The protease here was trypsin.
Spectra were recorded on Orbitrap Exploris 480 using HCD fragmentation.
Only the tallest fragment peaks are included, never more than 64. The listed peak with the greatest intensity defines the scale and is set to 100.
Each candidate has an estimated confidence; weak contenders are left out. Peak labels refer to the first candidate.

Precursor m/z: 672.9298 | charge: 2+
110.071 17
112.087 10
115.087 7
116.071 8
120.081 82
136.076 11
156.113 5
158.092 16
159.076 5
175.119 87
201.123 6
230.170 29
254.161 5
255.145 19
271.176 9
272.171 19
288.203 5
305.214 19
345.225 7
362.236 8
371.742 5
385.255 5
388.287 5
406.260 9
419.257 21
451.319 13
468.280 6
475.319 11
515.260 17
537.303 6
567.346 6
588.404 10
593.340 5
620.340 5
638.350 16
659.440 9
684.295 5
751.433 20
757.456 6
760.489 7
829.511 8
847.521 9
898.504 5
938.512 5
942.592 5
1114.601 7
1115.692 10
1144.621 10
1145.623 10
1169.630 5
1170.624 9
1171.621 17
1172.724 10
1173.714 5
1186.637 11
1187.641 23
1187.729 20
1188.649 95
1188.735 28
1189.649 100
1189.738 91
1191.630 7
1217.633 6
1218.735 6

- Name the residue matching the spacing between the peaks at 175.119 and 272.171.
  The difference is 97.052, which corresponds to proline (P), residue mass 97.053.

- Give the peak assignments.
  112.09 is R-NH3 immonium, 158.09 is y1-NH3, 175.12 is y1, 254.16 is y2-H2O, 255.15 is y2-NH3, 272.17 is y2, 305.21 is cleaved tag, 362.24 is b1, 385.26 is y3, 475.32 is b2, 588.40 is b3, 659.44 is b4, 757.46 is y7, 760.49 is b5, 829.51 is b6-H2O, 847.52 is b6, 942.59 is b7-H2O

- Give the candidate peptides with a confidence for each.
  (tmtpro)-GLLATSLLPR (0.99)
Likely interfering peptide: (tmtpro)-TMTLFSALR, 2+, precursor 672.39. Ions: 288.20 is y2, 537.30 is b2, 593.34 is y5, 638.35 is b3, 751.43 is b4, 898.50 is b5, 938.51 is y8